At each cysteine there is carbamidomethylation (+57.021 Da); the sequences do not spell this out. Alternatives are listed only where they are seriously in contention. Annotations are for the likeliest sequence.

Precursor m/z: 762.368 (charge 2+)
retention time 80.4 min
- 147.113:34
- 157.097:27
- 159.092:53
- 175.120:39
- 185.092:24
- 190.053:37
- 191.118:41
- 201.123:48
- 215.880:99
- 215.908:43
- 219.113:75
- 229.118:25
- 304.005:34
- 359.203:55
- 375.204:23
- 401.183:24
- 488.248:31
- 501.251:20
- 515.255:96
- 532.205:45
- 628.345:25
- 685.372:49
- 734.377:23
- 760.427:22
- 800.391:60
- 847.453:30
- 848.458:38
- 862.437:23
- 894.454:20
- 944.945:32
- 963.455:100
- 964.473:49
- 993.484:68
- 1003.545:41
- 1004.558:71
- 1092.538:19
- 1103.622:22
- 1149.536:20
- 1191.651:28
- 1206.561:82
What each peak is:
175.120 y1 +R
515.255 y4 +PEN
628.345 y5 +L
685.372 y6 +G
800.391 y7 +N(deam)
963.455 y8 +Y
1149.536 y9 +W
1206.561 y10 +G
219.113 b2 +AF
375.204 b4 +VG
401.183 y3-NH3
191.118 a2
157.097 int. VG
159.092 imm. W
Best hit: AFVGWYN(deam)GLPENR (prob. 0.99)
Molecular formula: C71H98N18O20; Calculated mass: 1522.7205 Da; Cleavages seen: 9 of 12; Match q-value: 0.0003; Protein match: NADPH:adrenodoxin oxidoreductase, mitochondrial (FDXR, P08165); Position in protein: 157-169; Stretches of unproven order: A1-F2, P10-N12

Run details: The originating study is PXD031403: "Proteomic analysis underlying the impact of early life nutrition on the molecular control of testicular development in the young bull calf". Sample species: Bos taurus. Sample conditions: material: testes parenchyma. Enzymatic digestion was performed using trypsin. The peptide ions were fragmented by HCD; the mass spectrometer was Q Exactive.